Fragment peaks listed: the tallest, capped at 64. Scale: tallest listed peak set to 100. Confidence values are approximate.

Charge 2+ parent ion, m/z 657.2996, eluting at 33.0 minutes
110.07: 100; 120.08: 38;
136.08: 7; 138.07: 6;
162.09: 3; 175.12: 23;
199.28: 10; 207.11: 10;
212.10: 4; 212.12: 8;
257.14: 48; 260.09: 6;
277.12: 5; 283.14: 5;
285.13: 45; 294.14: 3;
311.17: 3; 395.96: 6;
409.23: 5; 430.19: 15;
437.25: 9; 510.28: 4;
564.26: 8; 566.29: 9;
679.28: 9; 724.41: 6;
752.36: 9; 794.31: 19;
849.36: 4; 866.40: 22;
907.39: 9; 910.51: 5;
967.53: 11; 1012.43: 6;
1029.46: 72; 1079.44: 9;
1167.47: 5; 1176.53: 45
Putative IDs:
#1 HFYNGEEYVR	secure, 99%
Calculated mass: 1312.5836 Da
Backbone bonds with an ion: 7 of 9
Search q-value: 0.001
Measured neutral mass: 1312.585 Da
Order not fixed by the main ion series: G5-E6, Y8-V9
Annotated peaks: 175.12 y1 +R; 437.25 y3 +YV; 566.29 y4 +E; 752.36 y6 +GE; 866.40 y7 +N; 1029.46 y8 +Y; 1176.53 y9 +F; 285.13 b2 +HF; 1012.43 y8-17; 430.19 b3-18; 257.14 a2; 110.07 imm(H); 120.08 imm(F); 136.08 imm(Y)
Probably co-isolated: NPVLQQDAHGSVTITPHR, charge 3, m/z 657.34; its peaks: 212.10 b2; 311.17 b3; 409.23 y3; 510.28 y4; 724.41 y6; 910.51 y8; 967.53 y9

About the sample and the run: The sample analysed here came from Bos taurus. Conditions of this sample: strain: TBL20 (BL20 infected with Theileria annulata Hissar); material: extracellular vesicles from culture supernatant; treatment: Theileria annulata infection; time: 12 hours conditioning; medium: RPMI with 20% EV-depleted fetal calf serum; extract: ultracentrifugation EV pellet, tryptic digest. Peptides were generated by digestion with trypsin. Measurements were performed with Q Exactive as the instrument.